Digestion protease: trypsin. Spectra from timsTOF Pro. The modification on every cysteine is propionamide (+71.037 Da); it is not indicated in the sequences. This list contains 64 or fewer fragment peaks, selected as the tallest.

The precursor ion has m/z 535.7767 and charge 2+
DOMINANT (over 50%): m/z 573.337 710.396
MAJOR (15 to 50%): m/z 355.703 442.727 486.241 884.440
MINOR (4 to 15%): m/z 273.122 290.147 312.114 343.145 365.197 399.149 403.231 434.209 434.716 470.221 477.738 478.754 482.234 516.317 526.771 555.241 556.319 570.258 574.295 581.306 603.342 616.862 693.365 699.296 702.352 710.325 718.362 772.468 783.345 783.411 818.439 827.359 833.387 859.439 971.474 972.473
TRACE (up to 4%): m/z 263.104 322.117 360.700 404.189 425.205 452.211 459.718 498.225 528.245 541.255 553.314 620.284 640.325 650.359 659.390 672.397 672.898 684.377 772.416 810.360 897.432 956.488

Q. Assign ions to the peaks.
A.
290.147: y2 +DR
403.231: y3 +L
516.317: y4 +L
573.337: y5 +G
710.396: y6 +H
355.703: y6^2+
884.440: y7 +C
442.727: y7^2+
971.474: y8 +S
486.241: y8^2+
555.241: b5
273.122: y2-17
556.319: y5-17
693.365: y6-17
434.209: y7-17^2+
343.145: b3-18
526.771: parent-18^2+
312.114: internal CH
399.149: internal SCH
972.473: y8 M+1

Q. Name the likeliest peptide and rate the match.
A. VSCHGLLDR 99%